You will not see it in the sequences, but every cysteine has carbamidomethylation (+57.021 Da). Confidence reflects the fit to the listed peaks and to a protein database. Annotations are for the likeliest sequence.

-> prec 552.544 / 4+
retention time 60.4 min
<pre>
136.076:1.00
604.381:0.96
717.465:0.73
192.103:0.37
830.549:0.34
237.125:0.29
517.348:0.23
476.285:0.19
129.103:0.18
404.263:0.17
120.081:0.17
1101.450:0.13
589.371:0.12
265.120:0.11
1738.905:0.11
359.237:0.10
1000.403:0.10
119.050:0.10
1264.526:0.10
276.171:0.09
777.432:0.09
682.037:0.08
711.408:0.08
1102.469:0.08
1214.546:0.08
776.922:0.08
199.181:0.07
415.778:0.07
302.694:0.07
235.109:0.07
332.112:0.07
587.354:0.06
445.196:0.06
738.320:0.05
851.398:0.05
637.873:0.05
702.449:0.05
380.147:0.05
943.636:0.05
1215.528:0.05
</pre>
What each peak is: {"y3 +TRK": 404.263, "y4 +L": 517.348, "y5 +S": 604.381, "y5++": 302.694, "y6 +L": 717.465, "y6++": 359.237, "y7 +L": 830.549, "y7++": 415.778, "y8 +I": 943.636, "y11++ +SDE": 637.873, "y12++ +F": 711.408, "y13++ +M": 776.922, "y17+++": 682.037, "b2 +YT": 265.120, "b3 +D": 380.147, "b10": 1264.526, "y1-H2O": 129.103, "y5-NH3": 587.354, "a2": 237.125, "internal FS": 235.109, "internal FK": 276.171, "internal SDE": 332.112, "internal SDEI": 445.196, "Imm-F": 120.081, "Imm-Y": 136.076}
Sequences that fit: {"YTDFKMFSDEILLSLTRK": "99%"}
Mods: none | Calculated mass: 2206.1344 Da | Bonds covered: 12 of 17 | Protein: Protein O-glucosyltransferase 3 (POGLUT3, Q7Z4H8) | Position in protein: 211-228 | Observed mass: 2206.147 Da | Stretches of unproven order: F4-K5, S8-E10, T16-K18

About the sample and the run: Sampled organism(s): Homo sapiens. Proteins were subjected to digestion with trypsin. The experiment used HCD for fragmentation.